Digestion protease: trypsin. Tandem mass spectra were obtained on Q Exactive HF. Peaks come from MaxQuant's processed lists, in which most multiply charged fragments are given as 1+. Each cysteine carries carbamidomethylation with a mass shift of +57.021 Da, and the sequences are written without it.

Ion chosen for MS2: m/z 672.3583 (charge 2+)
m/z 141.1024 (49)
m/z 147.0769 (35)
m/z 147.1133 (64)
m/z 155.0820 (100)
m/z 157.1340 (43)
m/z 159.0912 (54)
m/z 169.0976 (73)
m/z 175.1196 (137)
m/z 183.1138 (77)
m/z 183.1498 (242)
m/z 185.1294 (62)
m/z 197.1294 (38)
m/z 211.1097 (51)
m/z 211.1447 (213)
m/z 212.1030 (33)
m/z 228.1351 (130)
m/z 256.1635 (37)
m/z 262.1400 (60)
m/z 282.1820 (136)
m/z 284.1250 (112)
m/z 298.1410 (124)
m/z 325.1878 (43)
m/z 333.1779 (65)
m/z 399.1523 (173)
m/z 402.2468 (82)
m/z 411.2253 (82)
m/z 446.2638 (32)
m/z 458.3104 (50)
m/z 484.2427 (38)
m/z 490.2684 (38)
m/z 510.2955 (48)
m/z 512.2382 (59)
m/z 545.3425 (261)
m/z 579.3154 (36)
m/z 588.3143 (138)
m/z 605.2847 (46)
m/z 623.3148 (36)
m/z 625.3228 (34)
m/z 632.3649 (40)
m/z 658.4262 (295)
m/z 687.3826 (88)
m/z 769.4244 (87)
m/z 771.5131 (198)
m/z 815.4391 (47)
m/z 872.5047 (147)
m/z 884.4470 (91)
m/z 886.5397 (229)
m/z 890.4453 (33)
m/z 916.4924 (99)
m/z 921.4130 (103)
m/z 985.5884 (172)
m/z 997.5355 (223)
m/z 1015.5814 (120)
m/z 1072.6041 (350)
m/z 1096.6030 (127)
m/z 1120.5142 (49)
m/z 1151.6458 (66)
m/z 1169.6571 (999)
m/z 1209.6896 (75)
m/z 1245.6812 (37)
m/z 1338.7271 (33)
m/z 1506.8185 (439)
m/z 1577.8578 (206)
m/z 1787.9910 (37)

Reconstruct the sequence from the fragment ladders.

For the precursor at m/z 672.3583 in charge state 2+, the neutral mass is 1342.702 Da.

y ions: C-terminus first, starting mass water plus a proton (19.018):
y1 175.1196: +156.1018 = R
y(n) 458.3104: +283.1908 = an unassigned stretch
y(n) 545.3425: +87.0321 = S
y(n) 658.4262: +113.0837 = L/I
y(n) 771.5131: +113.0869 = L/I
y(n) 886.5397: +115.0266 = D
y(n) 1015.5814: +129.0417 = E
y(n) 1072.6041: +57.0227 = G
y(n) 1169.6571: +97.0530 = P
What remains between the final y ion and the whole peptide (MH+)? 174.05 = a gap consistent with S + S

These steps get as far as (174.05 Da)PGEDLLS(283.1908 Da)R, leaving the gaps open. Each L may be isoleucine.

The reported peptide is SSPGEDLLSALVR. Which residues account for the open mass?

- SS: calculated 174.064, observed 174.05
- ALV: calculated 283.190, observed 283.1908
Calculated mass 1342.709 Da; observed 1342.702 Da.

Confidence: high
Peak labels: 1169.6571 [y11] | 1072.6041 [y10] | 658.4262 [y6] | 545.3425 [y5] | 886.5397 [y8] | 771.5131 [y7] | 399.1523 [int PGED] | 175.1196 [y1] | 1015.5814 [y9] | 284.1250 [int PGE] | 1151.6458 [y11-H2O] | 512.2382 [int PGEDL] | 458.3104 [y4] | 147.0769 [a2] | 625.3228 [int PGEDLL]